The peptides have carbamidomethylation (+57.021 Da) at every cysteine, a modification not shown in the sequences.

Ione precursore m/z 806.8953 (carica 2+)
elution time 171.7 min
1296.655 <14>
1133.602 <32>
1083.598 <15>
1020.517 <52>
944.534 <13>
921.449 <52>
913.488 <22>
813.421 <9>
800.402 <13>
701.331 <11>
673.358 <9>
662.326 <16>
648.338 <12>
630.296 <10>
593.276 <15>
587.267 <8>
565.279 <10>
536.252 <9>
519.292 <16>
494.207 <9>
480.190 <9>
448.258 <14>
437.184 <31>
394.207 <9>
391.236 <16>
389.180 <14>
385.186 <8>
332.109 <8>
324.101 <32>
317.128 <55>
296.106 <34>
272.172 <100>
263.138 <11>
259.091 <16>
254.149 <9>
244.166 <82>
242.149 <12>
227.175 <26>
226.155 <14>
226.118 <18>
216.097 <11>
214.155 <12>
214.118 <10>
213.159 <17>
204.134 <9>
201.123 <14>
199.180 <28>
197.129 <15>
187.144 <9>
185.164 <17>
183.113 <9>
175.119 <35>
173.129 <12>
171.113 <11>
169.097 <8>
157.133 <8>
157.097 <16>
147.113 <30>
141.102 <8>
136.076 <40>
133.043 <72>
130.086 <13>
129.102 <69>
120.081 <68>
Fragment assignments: 147.113 y1 +K, 244.166 y2 +P, 391.236 y3 +F, 448.258 y4 +G, 519.292 y5 +A, 648.338 y6 +E, 921.449 y8 +LC, 1020.517 y9 +V, 1133.602 y10 +L, 1296.655 y11 +Y, 157.097 b2 +GV, 317.128 b3 +C, 480.190 b4 +Y, 593.276 b5 +L, 130.086 y1-NH3, 226.155 y2-H2O, 129.102 a2, 565.279 a5, 185.164 int LV-CO, 213.159 int LV, 296.106 int CY-CO, 324.101 int CY, 437.184 int CYL, 536.252 int VCYL, 120.081 imm F, 133.043 imm C(cam), 136.076 imm Y
Candidates, best first: {"GVCYLVLCEAGFPK": "99%"}
Molecular formula: C73H113N17O20S2; Calculated mass: 1611.7789 Da; Precursor error: -1.8 ppm; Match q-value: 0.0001; Protein: Vesicle-trafficking protein SEC22b (SEC22B, A0A674G831); Location: 68-81; Protein's organism: Taeniopygia guttata; Precursor neutral mass: 1611.776 Da; Stretches of unproven order: G1-V2, L7-C8
Probably co-isolated: EELSAGIIVAGWDPR [z=2] - 175.119 y1, 259.091 b2, 272.172 y2, 587.267 b6, 630.296 y5, 701.331 y6, 800.402 y7, 913.488 y8, 1083.598 y10

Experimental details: This one is from Taeniopygia guttata. Sample details: run type: fraction series; extract: RIPA buffer protein extract, SDS-PAGE in-gel tryptic digest. The peptides result from digestion with trypsin. MS/MS on Q Exactive, fragmentation by HCD.